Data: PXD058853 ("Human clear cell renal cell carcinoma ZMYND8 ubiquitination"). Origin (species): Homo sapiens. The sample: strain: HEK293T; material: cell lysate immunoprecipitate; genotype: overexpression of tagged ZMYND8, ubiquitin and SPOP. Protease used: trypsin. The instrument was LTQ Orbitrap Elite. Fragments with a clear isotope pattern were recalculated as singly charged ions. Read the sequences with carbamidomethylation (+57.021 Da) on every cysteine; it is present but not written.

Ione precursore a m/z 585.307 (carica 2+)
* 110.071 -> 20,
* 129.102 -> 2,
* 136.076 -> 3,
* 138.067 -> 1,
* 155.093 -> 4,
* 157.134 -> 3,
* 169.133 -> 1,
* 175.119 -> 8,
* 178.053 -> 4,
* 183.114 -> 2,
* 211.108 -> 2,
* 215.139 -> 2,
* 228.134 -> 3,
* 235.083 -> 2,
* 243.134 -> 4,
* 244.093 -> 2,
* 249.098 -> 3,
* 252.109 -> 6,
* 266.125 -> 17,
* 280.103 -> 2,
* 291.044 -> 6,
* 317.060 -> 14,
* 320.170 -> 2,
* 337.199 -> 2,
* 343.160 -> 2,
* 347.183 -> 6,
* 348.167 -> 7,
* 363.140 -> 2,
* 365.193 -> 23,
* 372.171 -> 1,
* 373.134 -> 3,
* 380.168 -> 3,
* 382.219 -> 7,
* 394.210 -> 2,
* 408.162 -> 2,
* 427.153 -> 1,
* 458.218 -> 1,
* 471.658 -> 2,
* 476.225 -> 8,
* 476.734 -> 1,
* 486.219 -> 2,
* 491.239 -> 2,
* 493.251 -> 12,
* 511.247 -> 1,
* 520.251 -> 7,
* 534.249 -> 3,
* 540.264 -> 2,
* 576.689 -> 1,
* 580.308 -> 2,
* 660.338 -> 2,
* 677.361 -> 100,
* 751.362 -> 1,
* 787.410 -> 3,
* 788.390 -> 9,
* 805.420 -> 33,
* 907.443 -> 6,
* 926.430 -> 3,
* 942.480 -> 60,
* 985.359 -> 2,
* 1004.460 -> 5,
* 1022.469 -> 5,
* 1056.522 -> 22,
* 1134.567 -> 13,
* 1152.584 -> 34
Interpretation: INHQPYLER (prob. 0.99)
Molecular formula: C52H80N16O15
Monoisotopic mass: 1168.5989 Da
Cleavages seen: 6 of 8
Taxon: Homo sapiens
Peptide ends: one end was not made by the enzyme
Stretches of unproven order: Y6-E8
Matched peaks:
y5	677.36
y7	942.48
y6	805.42
b3	365.19
y8	1056.52
immonium H	110.07
HQ internal	266.13
b4	493.25
y6-NH3	788.39
b4-NH3	476.23
y1	175.12
b3-NH3	348.17
y8-NH3(2+)	520.25
NH internal	252.11
b3-H2O	347.18
LE internal	243.13
y6-H2O	787.41
immonium Y	136.08
b2	228.13
NHQ internal	380.17
y5-NH3	660.34
b2-NH3	211.11
y4	580.31
y6-H2O(2+)	394.21
LE-CO internal	215.14
a3	337.20